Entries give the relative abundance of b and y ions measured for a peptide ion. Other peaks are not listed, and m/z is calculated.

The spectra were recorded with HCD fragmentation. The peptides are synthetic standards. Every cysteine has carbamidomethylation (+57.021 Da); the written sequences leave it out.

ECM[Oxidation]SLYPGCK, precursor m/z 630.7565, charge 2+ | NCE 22
147.1128 2 y1
290.0805 7 b2
307.1435 2 y2
364.1649 4 y3
437.1159 2 b3
461.2177 100 y4
486.2199 8 y8 2+
524.1479 1 b4
566.2352 6 y9 2+
624.2810 40 y5
637.2320 4 b5
737.3651 7 y6
800.2953 9 b6
824.3971 16 y7
971.4325 11 y8

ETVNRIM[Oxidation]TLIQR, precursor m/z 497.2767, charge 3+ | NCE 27
175.1190 9 y1
208.6344 2 y3 2+
231.0975 5 b2
265.1765 2 y4 2+
303.1775 11 y2
416.2616 54 y3
445.7600 2 y7 2+
523.8106 28 y8 2+
529.3456 19 y4
537.7842 9 b9 2+
580.8320 100 y9 2+
600.3100 2 b5
630.3663 97 y10 2+
680.8901 13 y11 2+
777.4287 13 y6
890.5128 4 y7

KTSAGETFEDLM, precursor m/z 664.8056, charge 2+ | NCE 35
150.0583 100 y1
230.1499 6 b2
263.1424 31 y2
317.1819 4 b3
338.1690 4 b7 2+
378.1693 6 y3
388.2191 11 b4
411.7032 2 b8 2+
445.2405 5 b5
476.2245 3 b9 2+
507.2119 2 y4
533.7380 3 b10 2+
574.2831 28 b6
675.3308 36 b7
822.3992 27 b8
951.4418 13 b9
1066.4688 93 b10
1179.5529 8 b11